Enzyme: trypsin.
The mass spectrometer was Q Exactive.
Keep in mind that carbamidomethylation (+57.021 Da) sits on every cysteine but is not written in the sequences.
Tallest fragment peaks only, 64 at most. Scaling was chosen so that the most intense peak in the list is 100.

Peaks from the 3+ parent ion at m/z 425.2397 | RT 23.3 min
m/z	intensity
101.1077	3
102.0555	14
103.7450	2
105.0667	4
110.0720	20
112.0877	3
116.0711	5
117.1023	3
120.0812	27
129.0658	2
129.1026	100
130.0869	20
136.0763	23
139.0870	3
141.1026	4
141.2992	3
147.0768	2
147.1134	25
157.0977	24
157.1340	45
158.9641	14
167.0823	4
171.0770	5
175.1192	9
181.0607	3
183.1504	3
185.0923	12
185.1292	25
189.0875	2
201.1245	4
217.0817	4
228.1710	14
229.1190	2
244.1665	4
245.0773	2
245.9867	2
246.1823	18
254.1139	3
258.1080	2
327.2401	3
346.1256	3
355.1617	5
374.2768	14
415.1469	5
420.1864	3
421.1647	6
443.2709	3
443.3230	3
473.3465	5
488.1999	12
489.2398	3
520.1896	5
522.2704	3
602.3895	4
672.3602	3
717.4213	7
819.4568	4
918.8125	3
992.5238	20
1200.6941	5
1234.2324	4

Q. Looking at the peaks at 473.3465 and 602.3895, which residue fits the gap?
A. The observed gap, 129.0430, agrees with the residue mass of glutamate (E), 129.0426.

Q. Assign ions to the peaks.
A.
y(1)	147.1134
y(2)	246.1823
y(3)	374.2768
y(4)	473.3465
y(5)	602.3895
y(6)	717.4213
y(9)	992.5238
b(2)	185.1292
y(1)-H2O	129.1026
y(1)-NH3	130.0869
y(2)-H2O	228.1710
a(2)	157.1340
internal VKV	327.2401
internal TDE	346.1256
internal PSSTD	488.1999
imm(K)	101.1077
imm(E)	102.0555

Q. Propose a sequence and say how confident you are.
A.
1. IAPSSTDEVKVK: 99%